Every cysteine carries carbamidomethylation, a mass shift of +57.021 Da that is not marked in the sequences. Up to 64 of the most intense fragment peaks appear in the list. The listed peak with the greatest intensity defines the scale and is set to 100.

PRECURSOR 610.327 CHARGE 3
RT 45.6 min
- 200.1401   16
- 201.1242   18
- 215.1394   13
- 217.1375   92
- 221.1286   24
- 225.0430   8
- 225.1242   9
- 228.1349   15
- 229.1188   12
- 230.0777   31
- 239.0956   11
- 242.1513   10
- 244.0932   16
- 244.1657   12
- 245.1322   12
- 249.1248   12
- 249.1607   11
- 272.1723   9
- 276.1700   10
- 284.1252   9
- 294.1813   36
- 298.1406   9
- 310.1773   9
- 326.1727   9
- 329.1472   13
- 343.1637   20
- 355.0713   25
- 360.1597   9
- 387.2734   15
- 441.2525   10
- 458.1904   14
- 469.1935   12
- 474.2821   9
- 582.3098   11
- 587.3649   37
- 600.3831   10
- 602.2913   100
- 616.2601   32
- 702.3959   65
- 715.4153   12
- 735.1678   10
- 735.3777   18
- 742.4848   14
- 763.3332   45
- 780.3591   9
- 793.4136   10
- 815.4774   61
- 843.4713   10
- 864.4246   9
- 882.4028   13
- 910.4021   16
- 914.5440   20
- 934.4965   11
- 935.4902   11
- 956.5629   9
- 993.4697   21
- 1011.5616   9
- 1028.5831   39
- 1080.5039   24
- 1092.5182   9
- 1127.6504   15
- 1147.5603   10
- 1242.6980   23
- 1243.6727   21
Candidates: unassigned
Precursor neutral mass: 1827.959 Da

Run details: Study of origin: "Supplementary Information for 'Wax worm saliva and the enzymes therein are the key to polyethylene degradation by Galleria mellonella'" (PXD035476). Sample source (organism): Galleria mellonella. Sample conditions: material: saliva; time: larva; medium: beeswax. Peptides were produced with trypsin as the protease. The data come from Q Exactive HF.